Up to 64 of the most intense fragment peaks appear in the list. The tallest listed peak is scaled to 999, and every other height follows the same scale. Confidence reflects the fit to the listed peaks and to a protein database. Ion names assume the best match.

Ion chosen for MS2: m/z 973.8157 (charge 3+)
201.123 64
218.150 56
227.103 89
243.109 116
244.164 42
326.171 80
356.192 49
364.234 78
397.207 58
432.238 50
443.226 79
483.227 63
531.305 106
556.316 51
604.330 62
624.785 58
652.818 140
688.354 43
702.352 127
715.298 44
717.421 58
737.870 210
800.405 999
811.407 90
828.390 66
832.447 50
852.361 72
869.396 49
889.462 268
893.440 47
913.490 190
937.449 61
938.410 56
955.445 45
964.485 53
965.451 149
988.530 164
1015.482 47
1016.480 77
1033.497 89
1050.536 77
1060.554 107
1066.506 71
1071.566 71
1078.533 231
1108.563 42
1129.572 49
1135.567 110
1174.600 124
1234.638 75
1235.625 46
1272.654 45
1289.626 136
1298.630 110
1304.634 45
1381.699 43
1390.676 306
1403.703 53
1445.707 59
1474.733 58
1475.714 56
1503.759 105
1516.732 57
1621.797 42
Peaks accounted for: y2-NH3+ 201.123, y2+ 218.150, int(PEV) 326.171, b3+ 364.234, int(PEVA) 397.207, b8++ 483.227, y6+ 604.330, b11++ 652.818, b12++ 702.352, y7+ 717.421, b13++ 737.870, b14++ 811.407, b7+ 828.390, y8+ 832.447, y9+ 889.462, a8+ 937.449, b8+ 965.451, y10+ 988.530, a9+ 1050.536, y11-CH4SO+ 1071.566, b9+ 1078.533, y11+ 1135.567, y12-CH4SO+ 1234.638, y12+ 1298.630, b11+ 1304.634, y13-CH4SO+ 1381.699, b12+ 1403.703, y13+ 1445.707, b13+ 1474.733, y14+ 1516.732, b14+ 1621.797
Interpretation: ILHGEYDHLPEVAFYM(ox)VGDISEAVAK, high
Modified residues: oxidation on M16
Chemical formula: C133H199N31O41S
Cleavages seen: 15 of 25
Neutral mass: 2918.425 Da
Residues the ladder does not order: I1-H3, G4-D7, P10-E11, S21-V24, A25-K26

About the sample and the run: The specimen is from Pocillopora acuta. Pools of 10 larvae extracted with TFA and neutralised with Tris, reduced (TCEP), alkylated (chloroacetamide), trypsin-digested and C18-desalted. NanoLC on CSH C18 with a 45 min gradient, Q Exactive HF, positive ESI, Top20 DDA. Experimental condition: material: whole larvae (pool of 10); time: stage 4 settler. For digestion, trypsin was used. Recorded with HCD fragmentation (instrument: Q Exactive HF).